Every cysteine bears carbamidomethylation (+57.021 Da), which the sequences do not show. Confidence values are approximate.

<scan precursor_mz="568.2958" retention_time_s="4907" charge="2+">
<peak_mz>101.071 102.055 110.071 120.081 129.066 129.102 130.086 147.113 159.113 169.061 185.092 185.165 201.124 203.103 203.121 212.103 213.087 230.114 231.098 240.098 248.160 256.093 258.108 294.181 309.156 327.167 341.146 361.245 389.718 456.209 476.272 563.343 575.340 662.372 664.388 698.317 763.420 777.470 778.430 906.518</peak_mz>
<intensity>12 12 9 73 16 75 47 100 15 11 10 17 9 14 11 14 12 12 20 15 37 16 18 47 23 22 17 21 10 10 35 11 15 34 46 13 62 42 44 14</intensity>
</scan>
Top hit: EGSVTSVN(deam)LTK, probability 0.99
Modified residues: deamidation on N8
Chemical formula: C47H82N12O20
Theoretical neutral mass: 1134.5768 Da
Precursor mass error: +0.2 ppm
Explained intensity: 46%
Bonds covered: 7 of 10
Protein match: Aminoacylase-1 (ACY1, Q03154)
Protein positions: 245-255
Species: Homo sapiens
Neutral mass: 1134.577 Da
Order taken from the database: E1-V4
Peak annotations: a1 102.055 | y1-H2O 129.102 | y1-NH3 130.086 | y1 147.113 | b2-H2O 169.061 | y2 248.160 | b3-H2O 256.093 | y3 361.245 | b5-H2O 456.209 | y4 476.272 | y5 575.340 | y6 662.372 | y7 763.420

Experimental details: The origin of the sample is Homo sapiens. The sample: method: Q Exactive, LC-MS/MS. Digestion enzyme: trypsin. Ion dissociation was performed by HCD.